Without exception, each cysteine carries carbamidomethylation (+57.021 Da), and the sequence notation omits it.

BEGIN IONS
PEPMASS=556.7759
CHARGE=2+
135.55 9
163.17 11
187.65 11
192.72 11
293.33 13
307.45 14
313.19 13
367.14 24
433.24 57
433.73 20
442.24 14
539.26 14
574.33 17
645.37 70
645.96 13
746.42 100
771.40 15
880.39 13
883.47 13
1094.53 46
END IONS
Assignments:
ion	m/z
b3	367.14
y9-H2O²⁺	433.24
y9-NH3²⁺	433.73
y9²⁺	442.24
y6	574.33
y7	645.37
y8	746.42
y9	883.47
Best hit: NDHTAAATGVR (prob. 0.90)
PTMs: none
Chemical formula: C44H73N17O17
Calculated mass: 1111.5370 Da
Explained intensity: 63%
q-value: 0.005
From protein: Pre-mRNA-processing factor 19 (LOC113504409, A0A7E5WP71)
Residues: 466-476
Termini: one end was not made by the enzyme
Order not shown by the fragments: N1-D2, A6-R11

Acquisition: Organisms in this study: Spodoptera frugiperda and Trichoplusia ni. Conditions of this sample: strain: High Five; material: cells; extract: tryptic peptides, high pH reversed-phase prefractionated; method: MaxQuant Andromeda peak list, HCD FTMS. Enzyme used for proteolysis: trypsin. Fragment peaks have been charge-reduced to 1+ wherever their charge could be determined.